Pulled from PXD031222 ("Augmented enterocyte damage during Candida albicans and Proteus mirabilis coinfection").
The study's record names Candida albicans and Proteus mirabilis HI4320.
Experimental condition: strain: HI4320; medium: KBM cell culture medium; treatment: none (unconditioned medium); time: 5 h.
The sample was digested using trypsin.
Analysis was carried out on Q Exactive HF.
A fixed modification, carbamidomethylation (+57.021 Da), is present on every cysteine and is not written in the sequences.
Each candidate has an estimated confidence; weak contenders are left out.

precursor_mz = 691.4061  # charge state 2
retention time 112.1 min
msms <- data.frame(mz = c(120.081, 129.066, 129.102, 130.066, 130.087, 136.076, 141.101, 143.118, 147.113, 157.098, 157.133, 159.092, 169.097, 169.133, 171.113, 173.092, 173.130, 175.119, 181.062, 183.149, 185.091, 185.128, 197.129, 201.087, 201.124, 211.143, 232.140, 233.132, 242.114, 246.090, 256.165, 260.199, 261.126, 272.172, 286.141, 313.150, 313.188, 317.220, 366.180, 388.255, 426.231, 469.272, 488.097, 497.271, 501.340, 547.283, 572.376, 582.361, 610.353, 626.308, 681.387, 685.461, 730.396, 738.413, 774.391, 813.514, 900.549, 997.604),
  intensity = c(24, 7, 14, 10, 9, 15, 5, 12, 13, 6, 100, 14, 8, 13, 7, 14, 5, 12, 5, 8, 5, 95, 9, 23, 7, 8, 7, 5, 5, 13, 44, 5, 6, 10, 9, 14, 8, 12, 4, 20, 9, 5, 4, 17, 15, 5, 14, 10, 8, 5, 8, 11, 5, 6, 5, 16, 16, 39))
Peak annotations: {"147.113": "y1", "260.199": "y2", "317.220": "y3", "388.255": "y4", "501.340": "y5", "572.376": "y6", "685.461": "y7", "813.514": "y9", "900.549": "y10", "997.604": "y11", "185.128": "b2", "256.165": "b3", "626.308": "b7", "129.102": "y1-18", "130.087": "y1-17", "157.133": "a2", "129.066": "int. GA", "143.118": "int. GL-28", "157.098": "int. PS-28", "171.113": "int. GL", "173.092": "int. AE-28", "185.091": "int. PS", "201.087": "int. AE", "242.114": "int. PSG", "313.150": "int. PSGA", "313.188": "int. GALA", "497.271": "int. PSGALA"}
Putative peptide: AIAEPSGALALAGLK - 99%
Calculated mass: 1380.7977 Da; Intensity explained: 68%; Cleavages seen: 13 of 14; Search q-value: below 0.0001; From protein: L-threonine dehydratase (ilvA, B4F1U4); Species: Proteus mirabilis; Precursor neutral mass: 1380.798 Da; Stretches of unproven order: A1-I2